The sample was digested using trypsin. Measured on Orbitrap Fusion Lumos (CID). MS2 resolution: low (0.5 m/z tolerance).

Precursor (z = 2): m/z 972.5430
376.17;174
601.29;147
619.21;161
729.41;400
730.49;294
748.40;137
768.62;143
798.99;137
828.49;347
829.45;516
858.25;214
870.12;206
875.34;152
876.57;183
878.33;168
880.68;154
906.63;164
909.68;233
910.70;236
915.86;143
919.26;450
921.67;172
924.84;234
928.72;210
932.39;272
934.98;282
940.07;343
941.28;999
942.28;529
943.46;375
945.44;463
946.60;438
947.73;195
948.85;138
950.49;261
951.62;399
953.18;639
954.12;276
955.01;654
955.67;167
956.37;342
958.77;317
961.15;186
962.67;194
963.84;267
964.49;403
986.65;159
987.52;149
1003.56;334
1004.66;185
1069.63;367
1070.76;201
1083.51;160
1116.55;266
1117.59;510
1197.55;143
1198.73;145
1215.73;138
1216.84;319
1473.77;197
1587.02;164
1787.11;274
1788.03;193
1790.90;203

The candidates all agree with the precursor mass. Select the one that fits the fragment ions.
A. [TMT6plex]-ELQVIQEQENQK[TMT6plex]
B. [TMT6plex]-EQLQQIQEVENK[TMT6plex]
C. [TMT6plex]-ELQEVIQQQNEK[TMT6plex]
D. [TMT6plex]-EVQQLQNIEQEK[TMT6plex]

Choose C, [TMT6plex]-ELQEVIQQQNEK[TMT6plex]. Matched b and y ions: 6 for A, 4 for B, 11 for C and 5 for D.

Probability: 99%
Identified fragments:
* 376.17 = y1
* 601.29 = y3-H2O
* 729.41 = b4
* 828.49 = b5
* 963.84 = parent-H2O^2+
* 964.49 = parent-NH3^2+
* 1003.56 = y6
* 1004.66 = y6 isotope
* 1069.63 = b7
* 1070.76 = b7 isotope
* 1116.55 = y7
* 1198.73 = y8-NH3
* 1215.73 = y8